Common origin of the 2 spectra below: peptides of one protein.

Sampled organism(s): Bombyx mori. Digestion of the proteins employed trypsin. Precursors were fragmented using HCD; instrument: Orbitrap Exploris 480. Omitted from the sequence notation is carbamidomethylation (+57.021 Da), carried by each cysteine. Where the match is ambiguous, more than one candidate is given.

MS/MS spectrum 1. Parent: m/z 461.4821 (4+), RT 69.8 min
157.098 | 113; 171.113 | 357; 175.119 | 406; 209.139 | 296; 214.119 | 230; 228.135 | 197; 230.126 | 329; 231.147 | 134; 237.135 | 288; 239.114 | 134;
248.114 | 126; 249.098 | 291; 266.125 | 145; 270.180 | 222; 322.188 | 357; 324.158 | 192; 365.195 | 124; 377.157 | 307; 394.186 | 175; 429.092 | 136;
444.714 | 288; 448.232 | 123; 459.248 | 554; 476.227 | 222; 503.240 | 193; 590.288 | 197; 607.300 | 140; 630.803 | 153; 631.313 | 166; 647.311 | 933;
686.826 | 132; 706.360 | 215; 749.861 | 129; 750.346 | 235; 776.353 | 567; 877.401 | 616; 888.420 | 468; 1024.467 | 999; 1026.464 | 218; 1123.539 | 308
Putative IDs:
- IGGVQQHVFTEGMHFR	confident, 99%
Labelled peaks: 157.098: internal-GV, 171.113: b2, 175.119: y1, 209.139: internal-HV-CO, 214.119: internal-GGV, 228.135: b3, 230.126: y3 2+, 237.135: internal-HV, 266.125: internal-QH, 322.188: y2, 324.158: y5 2+, 365.195: internal-QHV, 394.186: internal-QQH, 459.248: y3, 590.288: y4, 630.803: y10 2+, 647.311: y5, 749.861: y12-H2O 2+, 750.346: y12-NH3 2+, 776.353: y6, 877.401: y7, 1024.467: y8, 1123.539: y9

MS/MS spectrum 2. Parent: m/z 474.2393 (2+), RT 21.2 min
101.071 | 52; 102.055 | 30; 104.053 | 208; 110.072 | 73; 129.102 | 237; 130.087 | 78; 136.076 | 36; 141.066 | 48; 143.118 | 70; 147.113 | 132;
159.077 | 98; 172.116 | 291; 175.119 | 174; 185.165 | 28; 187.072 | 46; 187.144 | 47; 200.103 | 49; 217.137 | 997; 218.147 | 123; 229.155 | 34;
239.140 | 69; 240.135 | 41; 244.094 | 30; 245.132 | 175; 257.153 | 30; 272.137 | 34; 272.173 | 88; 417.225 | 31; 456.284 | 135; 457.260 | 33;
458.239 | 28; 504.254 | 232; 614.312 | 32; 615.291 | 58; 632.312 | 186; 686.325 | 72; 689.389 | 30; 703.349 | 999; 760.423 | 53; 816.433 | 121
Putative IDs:
- MIAQSQNR	confident, 99%
Labelled peaks: 101.071: imm Q, 104.053: imm M, 175.119: y1, 200.103: internal-AQ, 217.137: a2, 245.132: b2, 272.137: y2-NH3, 417.225: y3, 504.254: y4, 615.291: y5-NH3, 632.312: y5, 686.325: y6-NH3, 703.349: y6, 816.433: y7

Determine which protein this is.
Prohibitin (693108, Q2F5N1).

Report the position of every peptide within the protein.
IGGVQQHVFTEGMHFR (57-72), MIAQSQNR (264-271).

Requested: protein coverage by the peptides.
They cover 8% of the protein, 24 of its 299 residues.